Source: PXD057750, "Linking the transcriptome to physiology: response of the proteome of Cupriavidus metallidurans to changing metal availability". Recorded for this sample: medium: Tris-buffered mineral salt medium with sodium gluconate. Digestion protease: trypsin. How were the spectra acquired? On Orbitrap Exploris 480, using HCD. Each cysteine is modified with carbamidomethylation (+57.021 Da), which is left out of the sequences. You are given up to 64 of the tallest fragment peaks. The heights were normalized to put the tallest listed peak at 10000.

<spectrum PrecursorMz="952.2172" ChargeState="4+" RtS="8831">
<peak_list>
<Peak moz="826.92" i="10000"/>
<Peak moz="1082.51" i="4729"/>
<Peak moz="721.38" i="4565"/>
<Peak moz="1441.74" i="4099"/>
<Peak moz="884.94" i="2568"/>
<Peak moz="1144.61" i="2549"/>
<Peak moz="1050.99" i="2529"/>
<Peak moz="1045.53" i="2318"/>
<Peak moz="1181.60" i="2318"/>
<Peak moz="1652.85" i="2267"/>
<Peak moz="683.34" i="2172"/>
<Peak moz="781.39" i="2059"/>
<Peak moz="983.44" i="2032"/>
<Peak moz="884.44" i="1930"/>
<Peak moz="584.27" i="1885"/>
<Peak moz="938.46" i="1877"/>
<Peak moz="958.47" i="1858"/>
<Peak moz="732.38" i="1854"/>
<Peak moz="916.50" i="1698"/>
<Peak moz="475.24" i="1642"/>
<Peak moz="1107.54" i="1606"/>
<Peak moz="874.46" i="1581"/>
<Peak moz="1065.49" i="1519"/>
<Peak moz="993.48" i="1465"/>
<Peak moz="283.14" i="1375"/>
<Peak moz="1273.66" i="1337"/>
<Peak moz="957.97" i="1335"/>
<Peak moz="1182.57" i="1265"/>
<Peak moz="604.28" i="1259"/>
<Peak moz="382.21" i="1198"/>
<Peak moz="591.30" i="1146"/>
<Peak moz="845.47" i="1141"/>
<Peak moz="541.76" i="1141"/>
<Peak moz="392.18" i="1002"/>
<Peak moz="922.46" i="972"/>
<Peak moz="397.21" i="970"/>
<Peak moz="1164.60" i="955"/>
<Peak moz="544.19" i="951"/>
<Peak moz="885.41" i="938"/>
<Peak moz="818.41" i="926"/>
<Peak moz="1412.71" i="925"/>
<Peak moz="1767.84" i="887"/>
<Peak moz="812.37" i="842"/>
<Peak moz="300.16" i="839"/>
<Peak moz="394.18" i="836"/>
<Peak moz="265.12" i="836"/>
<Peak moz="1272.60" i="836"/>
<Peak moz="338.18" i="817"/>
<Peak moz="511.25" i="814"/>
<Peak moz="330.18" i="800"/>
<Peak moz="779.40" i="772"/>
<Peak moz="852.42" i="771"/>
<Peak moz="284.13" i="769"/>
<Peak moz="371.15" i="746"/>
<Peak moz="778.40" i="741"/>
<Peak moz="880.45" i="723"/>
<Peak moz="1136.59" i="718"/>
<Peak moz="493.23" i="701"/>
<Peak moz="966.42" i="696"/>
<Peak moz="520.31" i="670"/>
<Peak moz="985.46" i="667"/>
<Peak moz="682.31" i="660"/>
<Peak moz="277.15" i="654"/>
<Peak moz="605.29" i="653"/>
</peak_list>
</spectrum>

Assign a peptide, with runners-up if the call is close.
* VSDPGQVEGNVVFTYLDAFDPNPAEVEALKEHYR (confidence 99%)

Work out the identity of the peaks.
265.12,int(TY)
277.15,int(YL)
283.14,int(PGQ)
284.13,b(3)-H2O+
300.16,int(LDA)
338.18,y(2)+
382.21,y(9)+++
392.18,int(YLD)
397.21,int(PAEV)
475.24,y(3)+
511.25,int(VFTY)
584.27,b(6)+
604.28,y(4)+
683.34,b(7)+
721.38,y(12)++
732.38,y(5)+
778.40,y(13)++
812.37,b(8)+
818.41,y(14)-NH3++
826.92,y(14)++
845.47,y(6)+
884.44,y(15)++
884.94,y(15)++ M+1
916.50,y(7)+
957.97,y(16)++
958.47,y(16)++ M+1
966.42,b(10)-NH3+
983.44,b(10)+
993.48,y(17)++
1045.53,y(8)+
1050.99,y(18)++
1065.49,b(11)-NH3+
1082.51,b(11)+
1107.54,y(19)++
1144.61,y(9)+
1181.60,b(12)+
1273.66,y(10)+
1441.74,y(12)+
1652.85,y(14)+
1767.84,y(15)+

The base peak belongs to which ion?
Ion: y(14)++. m/z: 826.92. Corresponds to the last 14 residues (PNPAEVEALKEHYR), charge 2+.

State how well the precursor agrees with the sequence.
Theoretical m/z 952.2141; mass error +3.3 ppm.

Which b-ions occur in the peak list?
b6, b7, b8, b10, b11 and b12.

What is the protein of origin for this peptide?
Tryptophan--tRNA ligase (trpS, Q1LRA0), residues 238 to 271.